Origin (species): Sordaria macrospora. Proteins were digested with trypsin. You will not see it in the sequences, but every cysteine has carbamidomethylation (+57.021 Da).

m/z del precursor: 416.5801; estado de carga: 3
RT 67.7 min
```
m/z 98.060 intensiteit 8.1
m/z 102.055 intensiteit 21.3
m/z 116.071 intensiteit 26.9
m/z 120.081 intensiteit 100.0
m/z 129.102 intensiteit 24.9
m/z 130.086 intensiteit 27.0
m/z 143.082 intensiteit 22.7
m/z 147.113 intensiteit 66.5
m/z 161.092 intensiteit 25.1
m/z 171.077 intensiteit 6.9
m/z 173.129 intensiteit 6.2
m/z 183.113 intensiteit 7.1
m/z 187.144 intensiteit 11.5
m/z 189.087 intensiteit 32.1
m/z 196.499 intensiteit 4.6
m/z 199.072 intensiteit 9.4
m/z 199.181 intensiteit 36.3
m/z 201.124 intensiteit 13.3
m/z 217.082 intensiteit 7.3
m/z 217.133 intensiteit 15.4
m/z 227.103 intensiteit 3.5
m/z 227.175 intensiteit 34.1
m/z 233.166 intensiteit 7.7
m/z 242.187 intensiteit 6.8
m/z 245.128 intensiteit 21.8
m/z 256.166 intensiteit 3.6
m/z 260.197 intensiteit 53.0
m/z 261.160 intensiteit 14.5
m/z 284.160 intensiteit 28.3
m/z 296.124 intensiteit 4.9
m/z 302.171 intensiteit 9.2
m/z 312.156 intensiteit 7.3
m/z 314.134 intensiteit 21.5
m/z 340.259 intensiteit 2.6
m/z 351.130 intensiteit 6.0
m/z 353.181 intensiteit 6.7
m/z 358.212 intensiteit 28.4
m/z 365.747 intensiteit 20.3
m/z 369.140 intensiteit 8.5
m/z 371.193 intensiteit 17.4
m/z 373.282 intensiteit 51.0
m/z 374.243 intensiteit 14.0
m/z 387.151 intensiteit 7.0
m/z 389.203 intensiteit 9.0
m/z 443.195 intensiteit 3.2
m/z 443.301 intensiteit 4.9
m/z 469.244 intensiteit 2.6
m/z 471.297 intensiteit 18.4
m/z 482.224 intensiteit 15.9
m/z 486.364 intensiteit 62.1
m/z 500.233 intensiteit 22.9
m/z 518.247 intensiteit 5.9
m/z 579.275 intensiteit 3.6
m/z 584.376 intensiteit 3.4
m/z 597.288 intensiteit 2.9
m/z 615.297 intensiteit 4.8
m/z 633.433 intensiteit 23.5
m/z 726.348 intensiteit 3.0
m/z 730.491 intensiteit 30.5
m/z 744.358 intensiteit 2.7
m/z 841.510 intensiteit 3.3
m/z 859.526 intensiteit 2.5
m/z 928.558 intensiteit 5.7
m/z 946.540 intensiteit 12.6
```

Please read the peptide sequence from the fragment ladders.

The neutral mass calculated from the precursor m/z 416.5801 and charge 3+ is 1246.718 Da.

y ions, from the C-terminus, starting at water plus a proton (19.018):
y1 147.113: +128.095 = K
y2 260.197: +113.084 = L/I
y3 373.282: +113.085 = L/I
y4 486.364: +113.082 = L/I
y5 633.433: +147.069 = F
y6 730.491: +97.058 = P
y7 859.526: +129.035 = E
Mass difference, last y ion to MH+: 388.20 = an open gap

b ladder (N-terminus first), start = proton (1.007):
b2 189.087: +188.080 = possibly G + M, or S + T (order not shown)
b3 302.171: +113.084 = L/I
b4 389.203: +87.032 = S
b5 518.247: +129.044 = E
b6 615.297: +97.050 = P

Putting the steps together: <188.080>LSEPFLLLK. This is not a full sequence. Each L may be isoleucine.

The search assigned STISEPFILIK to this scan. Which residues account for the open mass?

188.080 = ST (calculated 188.080)
The peptide's calculated mass is 1246.717 Da.

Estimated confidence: 0.99
Fragment ions:
m/z 120.08: immonium F
m/z 147.11: y1
m/z 486.36: y4
m/z 260.20: y2
m/z 373.28: y3
m/z 199.18: int. IL-28
m/z 227.18: int. IL
m/z 189.09: b2
m/z 730.49: y6
m/z 358.21: int. PFI
m/z 284.16: b3-18
m/z 130.09: y1-17
m/z 161.09: a2
m/z 129.10: y1-18
m/z 633.43: y5
m/z 500.23: b5-18
m/z 245.13: int. PF
m/z 314.13: int. SEP
m/z 102.06: immonium E
m/z 365.75: y6^2+
m/z 471.30: int. PFIL
m/z 371.19: b4-18
m/z 217.13: int. PF-28
m/z 261.16: int. FI
m/z 374.24: int. FIL
m/z 201.12: int. IS
m/z 187.14: y3^2+
m/z 199.07: int. SE-18
m/z 302.17: b3
m/z 389.20: b4
m/z 233.17: int. FI-28
m/z 217.08: int. SE
m/z 183.11: int. IS-18
m/z 171.08: b2-18
m/z 242.19: y2-18
m/z 173.13: int. IS-28
m/z 518.25: b5
m/z 928.56: y8-18
m/z 296.12: int. SEP-18
m/z 615.30: b6
m/z 227.10: int. EP
m/z 597.29: b6-18
m/z 744.36: b7-18
m/z 340.26: int. ILI
m/z 859.53: y7